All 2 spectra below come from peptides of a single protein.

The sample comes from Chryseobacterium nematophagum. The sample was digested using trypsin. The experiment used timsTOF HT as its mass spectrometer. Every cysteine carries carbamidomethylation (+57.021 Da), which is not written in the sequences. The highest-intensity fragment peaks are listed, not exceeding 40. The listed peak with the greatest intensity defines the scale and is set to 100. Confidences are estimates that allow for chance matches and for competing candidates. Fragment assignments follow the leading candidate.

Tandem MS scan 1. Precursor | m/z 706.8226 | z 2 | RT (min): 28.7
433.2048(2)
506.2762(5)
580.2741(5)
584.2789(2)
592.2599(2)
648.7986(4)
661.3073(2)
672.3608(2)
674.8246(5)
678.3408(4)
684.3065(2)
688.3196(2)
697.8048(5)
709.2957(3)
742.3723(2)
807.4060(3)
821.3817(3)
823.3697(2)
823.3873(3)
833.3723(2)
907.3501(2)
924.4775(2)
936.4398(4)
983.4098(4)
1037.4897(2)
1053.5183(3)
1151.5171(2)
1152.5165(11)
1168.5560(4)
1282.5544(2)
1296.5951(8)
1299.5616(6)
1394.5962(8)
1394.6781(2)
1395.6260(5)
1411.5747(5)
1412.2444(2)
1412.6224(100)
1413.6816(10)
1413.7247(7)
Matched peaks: 433.2048 -> y4, 580.2741 -> y5, 674.8246 -> prec-CH4SO^2, 807.4060 -> y7, 833.3723 -> b7, 936.4398 -> y8, 1037.4897 -> y9, 1152.5165 -> y10, 1299.5616 -> y11
Putative peptide: IM(ox)DTEQVFDGNK
Assignment confidence: 0.99

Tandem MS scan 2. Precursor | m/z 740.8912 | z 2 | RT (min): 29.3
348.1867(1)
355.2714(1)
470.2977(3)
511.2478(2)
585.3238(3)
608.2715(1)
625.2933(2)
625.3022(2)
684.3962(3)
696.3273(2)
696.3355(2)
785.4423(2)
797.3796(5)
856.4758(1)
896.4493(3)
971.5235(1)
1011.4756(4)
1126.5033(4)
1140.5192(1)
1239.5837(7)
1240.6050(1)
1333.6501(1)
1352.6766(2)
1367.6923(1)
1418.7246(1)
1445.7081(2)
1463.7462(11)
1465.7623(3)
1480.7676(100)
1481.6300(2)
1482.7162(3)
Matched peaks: 348.1867 -> y3, 355.2714 -> b3, 470.2977 -> b4, 511.2478 -> y4, 585.3238 -> b5, 608.2715 -> y5-NH3, 625.2933 -> y5, 684.3962 -> b6, 696.3273 -> y6, 785.4423 -> b7, 797.3796 -> y7, 856.4758 -> b8, 896.4493 -> y8, 1011.4756 -> y9, 1126.5033 -> y10, 1239.5837 -> y11, 1352.6766 -> y12, 1480.7676 -> prec
Putative peptide: KILDDVTANYNSK
Assignment confidence: 0.99

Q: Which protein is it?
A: Outer membrane lipoprotein carrier protein LolA (D1631_10595, A0A3M7LB71).

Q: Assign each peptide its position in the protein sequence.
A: KILDDVTANYNSK (32-44), IMDTEQVFDGNK (80-91).

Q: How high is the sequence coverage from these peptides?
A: 25 of the 215 residues, or 12%.